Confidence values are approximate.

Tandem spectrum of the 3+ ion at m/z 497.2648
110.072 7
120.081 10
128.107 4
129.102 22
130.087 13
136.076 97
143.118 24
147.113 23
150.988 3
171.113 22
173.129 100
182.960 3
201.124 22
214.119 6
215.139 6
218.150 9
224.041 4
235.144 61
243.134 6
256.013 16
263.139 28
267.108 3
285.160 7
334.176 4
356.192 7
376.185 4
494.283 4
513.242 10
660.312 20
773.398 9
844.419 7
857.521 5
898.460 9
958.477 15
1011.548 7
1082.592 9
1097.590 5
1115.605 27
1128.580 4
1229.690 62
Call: VYVAVNAIFHNDK, 99%
Calculated monoisotopic mass: 1488.7725 Da
Mass error: +0.0 ppm
Share of listed intensity explained: 55%
Backbone bonds with an ion: 8 of 12
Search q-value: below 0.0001
Source protein: tRNA hydroxylation protein P2 (trhP2, O32035)
Position in protein: 61-73
Species: Bacillus subtilis
Order taken from the database: V1-Y2, A4-V5, N6-A7, N11-D12
Annotated peaks: y1 +K = 147.113, y3 +ND = 376.185, y4 +H = 513.242, y5 +F = 660.312, y6 +I = 773.398, y8 +NA = 958.477, y10 +AV = 1128.580, b2 +VY = 263.139, y1-H2O = 129.102, y1-NH3 = 130.087, a2 = 235.144, int(VA-CO) = 143.118, int(VA) = 171.113, int(VN) = 214.119, int(YVA) = 334.176, int(AVNA) = 356.192, immonium H = 110.072, immonium F = 120.081, immonium Y = 136.076

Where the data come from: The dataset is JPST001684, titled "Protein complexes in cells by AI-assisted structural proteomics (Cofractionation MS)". Biological source: Bacillus subtilis subsp. subtilis str. 168. Conditions of this sample: strain: 168. The proteins had been digested by trypsin. These spectra were measured on Q Exactive.